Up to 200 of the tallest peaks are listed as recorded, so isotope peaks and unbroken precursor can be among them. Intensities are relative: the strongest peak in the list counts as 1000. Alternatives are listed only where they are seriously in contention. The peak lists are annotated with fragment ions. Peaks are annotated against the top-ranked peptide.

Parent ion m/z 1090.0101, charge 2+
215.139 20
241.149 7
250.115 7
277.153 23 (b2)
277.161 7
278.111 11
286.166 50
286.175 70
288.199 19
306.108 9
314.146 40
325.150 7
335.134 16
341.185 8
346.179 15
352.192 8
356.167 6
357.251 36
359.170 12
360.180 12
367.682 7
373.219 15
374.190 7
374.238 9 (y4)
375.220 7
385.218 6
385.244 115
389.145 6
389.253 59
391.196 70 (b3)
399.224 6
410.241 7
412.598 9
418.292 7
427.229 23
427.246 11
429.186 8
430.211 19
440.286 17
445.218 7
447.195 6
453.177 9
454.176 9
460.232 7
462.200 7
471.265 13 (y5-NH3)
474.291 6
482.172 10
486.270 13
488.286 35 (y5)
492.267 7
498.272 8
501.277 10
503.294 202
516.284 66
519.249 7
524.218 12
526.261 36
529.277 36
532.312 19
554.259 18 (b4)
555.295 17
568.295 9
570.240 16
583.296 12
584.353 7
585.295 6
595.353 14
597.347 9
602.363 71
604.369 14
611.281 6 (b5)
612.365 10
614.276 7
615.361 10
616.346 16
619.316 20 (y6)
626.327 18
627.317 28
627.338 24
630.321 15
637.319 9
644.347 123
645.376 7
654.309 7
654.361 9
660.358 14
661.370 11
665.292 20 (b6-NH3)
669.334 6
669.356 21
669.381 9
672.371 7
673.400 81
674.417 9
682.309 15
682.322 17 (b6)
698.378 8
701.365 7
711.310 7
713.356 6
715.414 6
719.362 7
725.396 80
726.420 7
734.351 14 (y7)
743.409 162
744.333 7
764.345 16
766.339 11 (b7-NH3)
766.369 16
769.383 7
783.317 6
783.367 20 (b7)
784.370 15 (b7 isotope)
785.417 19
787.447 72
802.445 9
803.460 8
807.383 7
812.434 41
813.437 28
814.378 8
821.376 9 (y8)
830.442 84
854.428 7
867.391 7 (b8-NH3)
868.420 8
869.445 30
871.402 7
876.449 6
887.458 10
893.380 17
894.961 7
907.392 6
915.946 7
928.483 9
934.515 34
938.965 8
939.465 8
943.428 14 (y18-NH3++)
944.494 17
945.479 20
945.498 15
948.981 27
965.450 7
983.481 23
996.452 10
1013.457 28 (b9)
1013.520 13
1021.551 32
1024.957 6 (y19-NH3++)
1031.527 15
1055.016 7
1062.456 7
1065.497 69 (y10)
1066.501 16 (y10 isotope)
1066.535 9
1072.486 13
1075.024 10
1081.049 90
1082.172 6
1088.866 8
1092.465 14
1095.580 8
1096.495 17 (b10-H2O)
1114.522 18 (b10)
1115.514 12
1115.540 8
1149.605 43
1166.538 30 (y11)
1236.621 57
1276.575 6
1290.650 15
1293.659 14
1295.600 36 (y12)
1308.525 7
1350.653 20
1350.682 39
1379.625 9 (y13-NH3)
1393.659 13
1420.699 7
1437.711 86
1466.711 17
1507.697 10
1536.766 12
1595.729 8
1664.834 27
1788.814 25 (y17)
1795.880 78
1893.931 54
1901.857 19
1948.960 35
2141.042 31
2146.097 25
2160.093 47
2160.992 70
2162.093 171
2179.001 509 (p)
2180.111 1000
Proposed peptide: LYNYGATTETPFSDMNGLGK (90%)
Theoretical neutral mass: 2177.9939 Da | Share of listed intensity explained: 18% | Bonds covered: 14 of 19 | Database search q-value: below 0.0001 | Protein's organism: Caulobacter vibrioides | Neutral mass: 2178.006 Da | Order not shown by the fragments: L1-Y2, P11-F12, G17-K20
Another precursor seems to contribute: TLAVMQVSGGSQSFNAVNTLR, charge 2, m/z 1090.56; its peaks: 215.139 -> b2, 286.175 -> b3, 385.244 -> b4, 389.253 -> y3, 503.294 -> y4, 516.284 -> b5, 602.363 -> y5, 644.347 -> b6, 673.400 -> y6, 743.409 -> b7, 787.447 -> y7, 830.442 -> b8, 934.515 -> y8, 1149.605 -> y10, 1293.659 -> y12, 1350.682 -> y13, 1437.711 -> y14, 1664.834 -> y16, 1795.880 -> y17

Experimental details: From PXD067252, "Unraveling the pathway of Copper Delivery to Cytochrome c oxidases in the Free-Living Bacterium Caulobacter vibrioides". Taxonomy: Caulobacter vibrioides NA1000. Experimental condition: strain: NA1000; material: whole cells. Digestion of the proteins employed trypsin. Spectrometer: timsTOF Pro.